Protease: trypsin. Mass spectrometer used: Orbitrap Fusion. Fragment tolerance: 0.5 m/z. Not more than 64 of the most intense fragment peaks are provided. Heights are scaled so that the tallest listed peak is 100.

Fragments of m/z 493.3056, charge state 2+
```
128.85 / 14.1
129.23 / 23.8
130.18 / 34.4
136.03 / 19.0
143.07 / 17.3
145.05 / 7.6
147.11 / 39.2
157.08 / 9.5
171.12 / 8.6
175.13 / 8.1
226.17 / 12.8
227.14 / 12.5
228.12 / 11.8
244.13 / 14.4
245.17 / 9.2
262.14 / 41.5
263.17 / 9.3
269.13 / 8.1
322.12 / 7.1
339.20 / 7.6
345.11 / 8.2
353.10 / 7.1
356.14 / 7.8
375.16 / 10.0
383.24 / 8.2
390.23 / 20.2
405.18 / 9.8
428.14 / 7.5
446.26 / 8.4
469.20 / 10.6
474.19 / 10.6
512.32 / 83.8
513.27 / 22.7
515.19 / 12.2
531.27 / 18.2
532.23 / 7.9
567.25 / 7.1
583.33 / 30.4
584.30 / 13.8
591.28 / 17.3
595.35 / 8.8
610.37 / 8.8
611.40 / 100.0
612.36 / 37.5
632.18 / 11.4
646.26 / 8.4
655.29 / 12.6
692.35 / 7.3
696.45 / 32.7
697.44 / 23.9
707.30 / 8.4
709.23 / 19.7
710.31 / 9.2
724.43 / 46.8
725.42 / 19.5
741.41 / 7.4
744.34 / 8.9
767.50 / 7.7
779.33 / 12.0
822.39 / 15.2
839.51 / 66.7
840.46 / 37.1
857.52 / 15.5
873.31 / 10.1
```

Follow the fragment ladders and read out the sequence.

The precursor appears at m/z 493.3056 with charge 2+; its neutral mass is 984.597 Da.

y series (read from the C-terminus; start 19.018, water plus a proton):
y1 147.11: +128.09 = K/Q
y2 262.14: +115.03 = D
y3 375.16: +113.02 = L/I
y4 474.19: +99.03 = V
Delta (MH+ - last y): 511.41 = residues not identified by this step

b series, N-terminal end first, starting from the mass of a proton (1.007):
b ion 383.24: +382.23 = residues not identified by this step
b ion 512.32: +129.08 = E
b ion 611.40: +99.08 = V
b ion 724.43: +113.03 = L/I
b ion 839.51: +115.08 = D
Last b ion to MH+ minus water: 128.08 = K/Q

Result: <382.23>EVLD(K/Q), incomplete where a mass is shown. Each L may be isoleucine.

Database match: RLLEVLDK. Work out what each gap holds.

Gap 382.23 -> RLL (382.269)
Total: 984.597 Da calculated, 984.597 Da from the precursor.

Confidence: high
Annotated peaks:
147.11 y1
262.14 y2
375.16 y3
474.19 y4
383.24 b3
512.32 b4
611.40 b5
724.43 b6
839.51 b7
244.13 y2-H2O
822.39 b7-NH3
513.27 b4 M+1
612.36 b5 M+1
725.42 b6 M+1
840.46 b7 M+1